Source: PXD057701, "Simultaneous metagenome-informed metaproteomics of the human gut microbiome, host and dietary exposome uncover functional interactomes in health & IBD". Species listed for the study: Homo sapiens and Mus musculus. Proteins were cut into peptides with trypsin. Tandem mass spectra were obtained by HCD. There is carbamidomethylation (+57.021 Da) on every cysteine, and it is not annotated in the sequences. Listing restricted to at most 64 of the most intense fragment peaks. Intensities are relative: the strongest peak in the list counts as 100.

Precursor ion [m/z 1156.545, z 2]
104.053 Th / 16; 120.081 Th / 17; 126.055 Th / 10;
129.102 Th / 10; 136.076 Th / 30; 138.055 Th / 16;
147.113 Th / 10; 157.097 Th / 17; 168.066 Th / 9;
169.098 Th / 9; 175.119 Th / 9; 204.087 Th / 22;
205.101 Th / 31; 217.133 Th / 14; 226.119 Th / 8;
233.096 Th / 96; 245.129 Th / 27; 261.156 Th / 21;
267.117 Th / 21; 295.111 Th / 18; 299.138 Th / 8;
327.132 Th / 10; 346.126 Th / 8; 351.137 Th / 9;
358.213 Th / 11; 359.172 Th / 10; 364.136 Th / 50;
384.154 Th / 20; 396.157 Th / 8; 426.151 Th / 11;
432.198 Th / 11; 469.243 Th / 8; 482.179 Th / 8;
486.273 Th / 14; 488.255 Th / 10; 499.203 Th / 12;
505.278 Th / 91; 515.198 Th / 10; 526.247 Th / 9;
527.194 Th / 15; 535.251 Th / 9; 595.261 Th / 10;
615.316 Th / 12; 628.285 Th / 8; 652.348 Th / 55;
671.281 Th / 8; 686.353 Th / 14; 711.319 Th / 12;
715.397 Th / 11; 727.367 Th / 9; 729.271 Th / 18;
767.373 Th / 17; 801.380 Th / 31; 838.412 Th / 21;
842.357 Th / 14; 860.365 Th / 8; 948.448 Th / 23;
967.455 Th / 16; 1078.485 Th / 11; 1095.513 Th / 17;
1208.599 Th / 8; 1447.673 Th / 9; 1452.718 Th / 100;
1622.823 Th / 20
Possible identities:
#1 TMMYYGLPFIQEADFPFNK [confident]
Mods: none
Monoisotopic mass: 2311.0693 Da
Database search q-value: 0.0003
Taxon: Mus musculus
Measured neutral mass: 2311.075 Da
Explained peaks:
- 1452.718: y12
- 233.096: b2
- 505.278: y4
- 652.348: y5
- 364.136: b3
- 205.101: a2
- 136.076: imm(Y)
- 245.129: PF internal
- 838.412: y7
- 267.117: MY-28 internal
- 261.156: y2
- 384.154: YYG internal
- 1622.823: y14
- 729.271: b6-18
- 295.111: MY internal
- 767.373: y6
- 1095.513: y9
- 120.081: imm(F)
- 104.053: imm(M)
- 967.455: y8
- 217.133: PF-28 internal
- 486.273: PFIQ internal
- 842.357: b7-18
- 686.353: PFIQEA internal
- 615.316: PFIQE internal
- 358.213: LPF internal
- 426.151: MMY internal
- 1078.485: y9-17
- 488.255: y4-17
- 129.102: y1-18
- 359.172: PFN internal
- 147.113: y1
- 327.132: YY internal
- 515.198: MYYG internal
- 299.138: YY-28 internal
- 860.365: b7
- 1208.599: y10
- 346.126: b3-18